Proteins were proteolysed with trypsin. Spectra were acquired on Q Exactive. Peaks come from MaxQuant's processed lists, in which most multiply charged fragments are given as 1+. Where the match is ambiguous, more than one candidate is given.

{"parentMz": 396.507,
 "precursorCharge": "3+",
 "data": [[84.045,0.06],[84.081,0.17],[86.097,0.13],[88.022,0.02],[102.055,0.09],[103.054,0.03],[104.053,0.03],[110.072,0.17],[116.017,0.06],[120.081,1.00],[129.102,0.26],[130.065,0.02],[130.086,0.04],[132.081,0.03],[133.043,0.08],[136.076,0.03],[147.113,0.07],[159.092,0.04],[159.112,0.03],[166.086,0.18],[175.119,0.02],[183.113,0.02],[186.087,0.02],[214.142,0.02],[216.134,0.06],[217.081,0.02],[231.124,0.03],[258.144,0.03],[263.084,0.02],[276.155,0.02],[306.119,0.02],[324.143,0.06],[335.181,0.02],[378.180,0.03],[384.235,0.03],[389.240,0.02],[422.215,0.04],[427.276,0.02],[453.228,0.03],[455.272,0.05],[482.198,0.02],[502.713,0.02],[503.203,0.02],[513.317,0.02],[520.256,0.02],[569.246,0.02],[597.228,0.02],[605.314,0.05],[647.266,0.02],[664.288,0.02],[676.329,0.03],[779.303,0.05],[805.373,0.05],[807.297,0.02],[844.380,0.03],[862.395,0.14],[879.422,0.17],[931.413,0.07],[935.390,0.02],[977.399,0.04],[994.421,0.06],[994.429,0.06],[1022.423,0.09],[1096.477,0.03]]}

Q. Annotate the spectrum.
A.
- 120.081: immonium F
- 166.086: y1
- 110.072: immonium H
- 84.081: immonium K-NH3
- 862.395: b7
- 102.055: immonium E
- 1022.423: b8
- 133.043: immonium C(cam)
- 84.045: immonium E-H2O
- 324.143: int HW
- 994.429: a8
- 216.134: b2
- 805.373: b6
- 159.092: immonium W
- 844.380: b7-H2O
- 676.329: b5
- 335.181: b3-H2O
- 502.713: b8-H2O²⁺
- 503.203: b8-NH3²⁺

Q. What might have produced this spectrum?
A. SKHWHEGC[+57.0215]F 0.98

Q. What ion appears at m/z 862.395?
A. That's b7 at m/z 862.395, in other words the first 7 residues (SKHWHEG), charge 1+.